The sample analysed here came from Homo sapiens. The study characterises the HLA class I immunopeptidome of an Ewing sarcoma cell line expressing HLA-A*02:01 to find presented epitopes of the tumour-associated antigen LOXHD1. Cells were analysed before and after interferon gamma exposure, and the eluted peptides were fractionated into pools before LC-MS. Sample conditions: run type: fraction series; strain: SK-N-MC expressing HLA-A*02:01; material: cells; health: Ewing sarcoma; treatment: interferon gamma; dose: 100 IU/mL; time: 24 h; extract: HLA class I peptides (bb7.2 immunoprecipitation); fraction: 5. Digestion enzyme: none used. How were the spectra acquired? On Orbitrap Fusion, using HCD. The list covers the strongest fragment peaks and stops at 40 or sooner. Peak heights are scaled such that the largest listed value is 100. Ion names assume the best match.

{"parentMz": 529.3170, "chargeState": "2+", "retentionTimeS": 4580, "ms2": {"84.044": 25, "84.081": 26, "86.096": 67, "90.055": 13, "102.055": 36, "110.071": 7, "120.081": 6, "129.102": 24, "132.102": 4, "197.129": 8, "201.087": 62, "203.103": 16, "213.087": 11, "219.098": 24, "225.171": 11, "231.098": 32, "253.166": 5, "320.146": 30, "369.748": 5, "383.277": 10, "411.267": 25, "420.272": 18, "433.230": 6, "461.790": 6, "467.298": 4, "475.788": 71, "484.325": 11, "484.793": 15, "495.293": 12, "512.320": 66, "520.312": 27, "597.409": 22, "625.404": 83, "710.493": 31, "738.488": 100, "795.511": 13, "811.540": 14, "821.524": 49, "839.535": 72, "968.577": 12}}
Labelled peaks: 90.055 y1 +A, 219.098 y2 +E, 320.146 y3 +T, 433.230 y4 +L, 383.277 b3 +RII, 512.320 b4 +E, 625.404 b5 +L, 738.488 b6 +L, 369.748 b6++, 839.535 b7 +T, 420.272 b7++, 968.577 b8 +E, 484.793 b8++, 201.087 y2-H2O, 253.166 b2-NH3, 495.293 b4-NH3, 821.524 b7-H2O, 411.267 b7-H2O++, 475.788 b8-H2O++, 484.325 a4, 597.409 a5, 710.493 a6, 811.540 a7, 520.312 parent-H2O++, 203.103 internal TE-CO, 213.087 internal TE-H2O, 231.098 internal TE, 84.044 imm(E-H2O), 86.096 imm(L/I), 102.055 imm(E)
Proposed sequence: RIIELLTEA (0.99)
PTMs: none; Molecular formula: C47H84N12O15; Calculated monoisotopic mass: 1056.6179 Da; Mass error: +1.5 ppm; Matched intensity: 90%; Bond coverage: 6 of 8; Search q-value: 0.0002; Protein: Amyloid-beta A4 precursor protein-binding family A member 3 (APBA3, O96018); Residues whose order the peaks leave open: R1-I3